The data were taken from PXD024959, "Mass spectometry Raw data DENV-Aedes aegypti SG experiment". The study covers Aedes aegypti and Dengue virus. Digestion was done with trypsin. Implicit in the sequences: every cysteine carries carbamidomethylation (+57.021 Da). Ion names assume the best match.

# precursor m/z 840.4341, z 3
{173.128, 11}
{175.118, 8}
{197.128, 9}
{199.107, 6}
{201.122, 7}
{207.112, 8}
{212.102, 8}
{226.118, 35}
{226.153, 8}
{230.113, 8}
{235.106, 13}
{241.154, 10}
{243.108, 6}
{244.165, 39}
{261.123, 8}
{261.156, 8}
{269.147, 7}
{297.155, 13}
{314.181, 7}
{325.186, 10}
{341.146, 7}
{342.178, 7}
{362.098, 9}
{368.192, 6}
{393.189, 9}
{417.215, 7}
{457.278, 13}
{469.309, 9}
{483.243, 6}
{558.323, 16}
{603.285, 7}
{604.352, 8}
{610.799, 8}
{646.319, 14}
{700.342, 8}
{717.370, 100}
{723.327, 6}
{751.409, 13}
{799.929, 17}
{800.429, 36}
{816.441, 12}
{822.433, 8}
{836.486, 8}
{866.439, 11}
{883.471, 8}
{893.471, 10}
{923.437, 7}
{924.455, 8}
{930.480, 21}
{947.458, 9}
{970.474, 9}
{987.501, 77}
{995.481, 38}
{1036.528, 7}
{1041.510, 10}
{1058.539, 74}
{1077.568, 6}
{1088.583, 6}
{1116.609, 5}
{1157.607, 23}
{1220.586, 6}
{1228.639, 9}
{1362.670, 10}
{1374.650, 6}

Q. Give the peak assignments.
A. y(1) (175.118), y(3) (393.189), y(6) (717.370), y(7) (816.441), y(8) (930.480), y(9) (987.501), y(10) (1058.539), y(11) (1157.607), y(12) (1228.639), b(4) (457.278), b(6) (751.409), b(7) (866.439), b(8) (995.481), b(10) (1220.586), b(10) 2+ (610.799), b(11) 2+ (646.319), b(12) (1362.670), y(5)-NH3 (603.285), y(6)-NH3 (700.342), y(9)-NH3 (970.474), y(10)-NH3 (1041.510), VP internal (197.128), PN internal (212.102), PQ internal (226.118), TQ internal (230.113), AGN internal (243.108), PQA internal (297.155), PNI internal (325.186), VAGN internal (342.178), PQAA internal (368.192)

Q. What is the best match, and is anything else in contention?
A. KTQVFFDEPQAAVAGNVPNIMSR
Match confidence: high, 90%

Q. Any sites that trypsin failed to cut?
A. The missed-cleavage count is 1, with no cut after K1.

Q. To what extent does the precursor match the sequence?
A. Computed m/z 840.4286, giving +6.6 ppm error.